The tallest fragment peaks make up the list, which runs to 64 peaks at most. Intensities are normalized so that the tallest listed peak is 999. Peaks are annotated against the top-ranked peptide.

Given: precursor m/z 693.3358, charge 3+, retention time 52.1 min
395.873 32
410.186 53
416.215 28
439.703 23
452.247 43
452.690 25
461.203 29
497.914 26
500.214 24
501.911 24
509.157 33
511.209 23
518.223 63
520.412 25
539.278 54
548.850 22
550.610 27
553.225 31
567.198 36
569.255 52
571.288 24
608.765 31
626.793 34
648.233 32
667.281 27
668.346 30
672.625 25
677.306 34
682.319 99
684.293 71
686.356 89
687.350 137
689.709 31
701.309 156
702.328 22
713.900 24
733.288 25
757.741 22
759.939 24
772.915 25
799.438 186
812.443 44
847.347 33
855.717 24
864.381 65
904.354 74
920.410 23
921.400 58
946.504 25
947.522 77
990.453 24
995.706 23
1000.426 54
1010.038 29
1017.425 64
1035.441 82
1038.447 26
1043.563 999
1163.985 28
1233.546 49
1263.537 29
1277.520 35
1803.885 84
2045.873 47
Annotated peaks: 452.247 (y4), 539.278 (y5), 686.356 (y6), 799.438 (y7), 946.504 (y8), 1043.563 (y9), 701.309 (b6), 864.381 (b7), 921.400 (b8), 1035.441 (b9), 668.346 (y6-H2O), 1803.885 (y16-NH3), 569.255 (b5-H2O), 684.293 (b6-NH3), 847.347 (b7-NH3), 904.354 (b8-NH3), 1017.425 (b9-H2O)
What it could be: {"QEITDNYGNPFLFSFGTK": "99%"}
PTMs: none | Elemental formula: C96H136N22O30 | Theoretical neutral mass: 2076.9793 Da | Error: +3.0 ppm | Bond coverage: 9 of 17 | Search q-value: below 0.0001 | Taxon: Flavobacterium johnsoniae

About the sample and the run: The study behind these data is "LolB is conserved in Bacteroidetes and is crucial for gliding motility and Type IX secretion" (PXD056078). The sample comes from Flavobacterium johnsoniae. Enzyme: trypsin. The measurements were made on timsTOF Pro.